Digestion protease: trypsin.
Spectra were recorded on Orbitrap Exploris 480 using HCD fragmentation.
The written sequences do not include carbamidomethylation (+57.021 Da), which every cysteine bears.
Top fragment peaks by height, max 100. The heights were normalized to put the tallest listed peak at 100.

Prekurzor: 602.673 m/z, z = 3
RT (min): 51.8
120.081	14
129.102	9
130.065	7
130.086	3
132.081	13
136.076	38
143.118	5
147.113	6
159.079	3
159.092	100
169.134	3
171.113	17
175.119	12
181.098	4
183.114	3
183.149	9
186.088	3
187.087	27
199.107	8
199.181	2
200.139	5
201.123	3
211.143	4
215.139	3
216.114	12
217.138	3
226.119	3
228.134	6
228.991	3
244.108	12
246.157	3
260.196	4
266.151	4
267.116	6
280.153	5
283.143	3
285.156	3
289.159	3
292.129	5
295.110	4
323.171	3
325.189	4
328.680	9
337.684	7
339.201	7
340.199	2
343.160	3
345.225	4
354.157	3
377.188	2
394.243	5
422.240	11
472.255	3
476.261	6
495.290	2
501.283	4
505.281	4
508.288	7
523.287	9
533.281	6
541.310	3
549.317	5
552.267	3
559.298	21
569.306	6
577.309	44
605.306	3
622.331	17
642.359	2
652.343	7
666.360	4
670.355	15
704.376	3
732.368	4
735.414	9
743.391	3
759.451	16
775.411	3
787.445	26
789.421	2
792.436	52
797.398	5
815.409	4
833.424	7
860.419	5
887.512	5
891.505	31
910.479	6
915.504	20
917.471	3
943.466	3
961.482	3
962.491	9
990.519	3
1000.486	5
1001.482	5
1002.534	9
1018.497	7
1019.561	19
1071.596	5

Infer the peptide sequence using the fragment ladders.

From precursor m/z 602.673 and charge 3+, the neutral mass comes to 1804.997 Da.

Stepping through the y ions from the C-terminus, beginning from water plus a proton (19.018):
y1 175.119: +156.101 = R
y2 246.157: +71.038 = A
y3 345.225: +99.068 = V
y4 508.288: +163.063 = Y
y5 622.331: +114.043 = N
y6 735.414: +113.083 = L/I
y7 792.436: +57.022 = G
y8 891.505: +99.069 = V
y9 1019.561: +128.056 = Q
Beyond the last y ion, up to the whole peptide (MH+): 786.44 = an open gap

The b series is read from the N-terminus and starts from a proton (1.007):
b? 476.261: +475.254 = an open gap
b? 577.309: +101.048 = T
b? 787.445: +210.136 = a gap, perhaps L/I + P
b? 915.504: +128.059 = Q
b? 1071.596: +156.092 = a gap, perhaps R, or G + V

Partial sequence: [gap 475.254]T[gap 210.136]QVGLNYVAR. Read L as L or I.

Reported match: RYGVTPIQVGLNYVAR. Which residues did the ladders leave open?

475.254 = RYGV (calculated 475.254)
210.136 = PI (calculated 210.137)
Calculated mass 1804.995 Da; observed 1804.997 Da.

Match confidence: confident
Annotated peaks: 136.08 Imm-Y, 143.12 internal-GL-CO, 171.11 internal-GL, 175.12 y1, 181.10 internal-TP-H2O, 183.11 internal-VT-H2O, 183.15 internal-PI-CO, 199.11 internal-TP, 200.14 internal-QV-CO, 201.12 internal-VT, 211.14 internal-PI, 228.13 internal-QV, 246.16 y2, 280.15 b5-H2O++, 285.16 internal-QVG, 289.16 b5++, 328.68 b6-H2O++, 337.68 b6++, 339.20 internal-PIQ, 345.23 y3, 476.26 b4, 495.29 internal-PIQVG, 508.29 y4, 549.32 a5, 559.30 b5-H2O, 577.31 b5, 605.31 y5-NH3, 622.33 y5, 735.41 y6, 759.45 a7, 775.41 y7-NH3, 787.45 b7, 792.44 y7, 887.51 a8, 891.51 y8, 915.50 b8, 1002.53 y9-NH3, 1019.56 y9, 1071.60 b10